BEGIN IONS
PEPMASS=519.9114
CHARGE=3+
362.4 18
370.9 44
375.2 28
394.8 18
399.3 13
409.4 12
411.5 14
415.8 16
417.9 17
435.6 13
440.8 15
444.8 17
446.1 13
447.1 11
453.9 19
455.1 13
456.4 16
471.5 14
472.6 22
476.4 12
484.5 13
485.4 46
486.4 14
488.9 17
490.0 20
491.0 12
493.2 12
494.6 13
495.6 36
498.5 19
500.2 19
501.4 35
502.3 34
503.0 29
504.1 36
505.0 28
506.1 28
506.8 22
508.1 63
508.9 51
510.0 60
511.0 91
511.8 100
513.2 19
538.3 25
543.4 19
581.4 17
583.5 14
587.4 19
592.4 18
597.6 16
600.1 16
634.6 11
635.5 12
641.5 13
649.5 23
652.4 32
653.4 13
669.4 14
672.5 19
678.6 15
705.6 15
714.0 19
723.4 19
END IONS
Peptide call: MEKEETSANYTVR 99%
Modified residues: none
Molecular formula: C64H104N18O25S
Bonds covered: 7 of 12
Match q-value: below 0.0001
Precursor neutral mass: 1556.712 Da
Fragment matches:
mz,ion
362.4,y_6²⁺
375.2,y_3
453.9,b_8²⁺
456.4,y_8²⁺
511.0,b_9²⁺
538.3,y_4
592.4,b_10²⁺
649.5,y_11²⁺
652.4,y_5
653.4,y_5 13C
714.0,y_12²⁺
723.4,y_6

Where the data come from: Source organism: Magallana gigas. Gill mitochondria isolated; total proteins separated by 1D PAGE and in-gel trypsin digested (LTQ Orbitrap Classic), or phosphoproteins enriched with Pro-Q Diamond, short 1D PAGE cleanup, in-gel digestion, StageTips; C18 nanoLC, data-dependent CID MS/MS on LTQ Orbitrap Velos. Sample details: material: gill mitochondria; extract: phosphoprotein-enriched mitochondrial proteins. Digest: trypsin. Expect fragment mass errors of up to 0.5 m/z.